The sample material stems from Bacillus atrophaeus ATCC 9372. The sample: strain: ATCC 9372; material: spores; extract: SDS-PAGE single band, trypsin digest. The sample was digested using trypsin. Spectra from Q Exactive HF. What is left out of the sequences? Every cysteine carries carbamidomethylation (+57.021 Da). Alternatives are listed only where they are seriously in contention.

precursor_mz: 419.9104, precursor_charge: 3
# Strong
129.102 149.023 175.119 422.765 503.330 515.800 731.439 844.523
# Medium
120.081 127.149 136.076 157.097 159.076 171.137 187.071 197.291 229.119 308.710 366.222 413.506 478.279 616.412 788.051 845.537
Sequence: AGVGEIDLSIKR
Confidence: 99%
PTMs: none
Formula: C54H96N16O18
Theoretical neutral mass: 1256.7089 Da
Precursor error: +0.4 ppm
Bond coverage: 6 of 11
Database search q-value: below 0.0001
Protein's organism: Bacillus atrophaeus
Marked peaks: internal GV-CO = 129.102; internal GV = 157.097; internal GE-CO = 159.076; y1 = 175.119; internal GE = 187.071; internal ID = 229.119; y5²⁺ = 308.710; y6²⁺ = 366.222; y7²⁺ = 422.765; y8-H2O²⁺ = 478.279; y4 = 503.330; y9²⁺ = 515.800; y5 = 616.412; y6 = 731.439; y7 = 844.523